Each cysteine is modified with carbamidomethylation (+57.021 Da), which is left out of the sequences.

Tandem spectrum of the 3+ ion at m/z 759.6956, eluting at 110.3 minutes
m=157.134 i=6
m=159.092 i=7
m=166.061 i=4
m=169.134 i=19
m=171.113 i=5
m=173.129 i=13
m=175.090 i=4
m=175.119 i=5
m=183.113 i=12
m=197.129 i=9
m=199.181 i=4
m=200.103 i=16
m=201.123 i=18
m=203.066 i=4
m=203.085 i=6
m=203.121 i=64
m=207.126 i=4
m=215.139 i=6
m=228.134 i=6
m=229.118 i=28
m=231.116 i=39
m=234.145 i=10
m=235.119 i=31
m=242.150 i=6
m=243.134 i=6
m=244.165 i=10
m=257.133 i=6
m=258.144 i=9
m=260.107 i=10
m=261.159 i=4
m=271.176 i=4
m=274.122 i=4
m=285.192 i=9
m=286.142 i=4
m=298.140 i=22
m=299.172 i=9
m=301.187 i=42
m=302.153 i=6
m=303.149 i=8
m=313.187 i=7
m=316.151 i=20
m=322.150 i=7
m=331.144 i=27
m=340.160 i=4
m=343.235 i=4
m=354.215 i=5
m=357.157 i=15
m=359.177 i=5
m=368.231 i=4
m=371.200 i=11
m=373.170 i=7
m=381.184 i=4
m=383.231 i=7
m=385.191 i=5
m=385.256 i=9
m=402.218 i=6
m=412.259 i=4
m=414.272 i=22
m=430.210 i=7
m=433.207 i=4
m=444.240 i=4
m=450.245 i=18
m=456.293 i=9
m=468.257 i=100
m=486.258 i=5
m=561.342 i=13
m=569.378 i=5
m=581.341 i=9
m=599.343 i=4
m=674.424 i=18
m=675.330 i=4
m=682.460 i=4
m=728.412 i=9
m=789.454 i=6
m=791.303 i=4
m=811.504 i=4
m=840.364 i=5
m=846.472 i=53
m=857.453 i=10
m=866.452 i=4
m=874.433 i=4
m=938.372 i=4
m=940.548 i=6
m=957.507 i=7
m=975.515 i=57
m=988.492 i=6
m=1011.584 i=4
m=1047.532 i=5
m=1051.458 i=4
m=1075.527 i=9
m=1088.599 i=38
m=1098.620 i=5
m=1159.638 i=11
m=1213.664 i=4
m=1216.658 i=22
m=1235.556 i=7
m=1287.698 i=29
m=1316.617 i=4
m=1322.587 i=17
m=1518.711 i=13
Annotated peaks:
- 234.145: y(2)
- 371.200: y(3)
- 468.257: y(4)
- 581.341: y(5)
- 728.412: y(6)
- 857.453: y(7)
- 988.492: y(8)
- 1075.527: y(9)
- 1235.556: y(10)
- 1322.587: y(11)
- 1518.711: y(13)
- 229.118: b(2)
- 316.151: b(3)
- 486.258: b(5)
- 599.343: b(6)
- 450.245: y(4)-H2O
- 298.140: b(3)-H2O
- 201.123: a(2)
- 258.144: int SLG
- 322.150: int PHS
- 331.144: int GLC
- 357.157: int CPV
- 373.170: int DSLG
Best hit: LDSLGLCPVSCSMEFIPHSK
P(correct): 99%
Formula: C98H157N25O31S3; Calculated mass: 2276.0639 Da; Precursor mass error: +0.4 ppm; Explained intensity: 31%; Bond coverage: 15 of 19; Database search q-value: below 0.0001; From protein: Translational activator of cytochrome c oxidase 1 (Taco1, Q8K0Z7); Residues: 243-262; Protein's organism: Mus musculus; Neutral mass: 2276.065 Da; Residues the ladder does not order: L1-D2, L4-G5, P8-V9, S19-K20
Apparently also in the isolation window: VMAGALEGDLFIGPK (2+), giving b(2) 231.116, y(2) 244.165, y(3) 301.187, b(3) 302.153, b(4) 359.177, y(4) 414.272, b(5) 430.210, y(5) 561.342, y(6) 674.424, y(7) 789.454, y(8) 846.472, y(9) 975.515, y(10) 1088.599, y(11) 1159.638, y(12) 1216.658, y(13) 1287.698

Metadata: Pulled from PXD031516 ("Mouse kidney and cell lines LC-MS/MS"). Taxonomy: Mus musculus. Sample details: genotype: wild type. Enzymatic digestion was performed using trypsin. The technique used to fragment the peptides was HCD.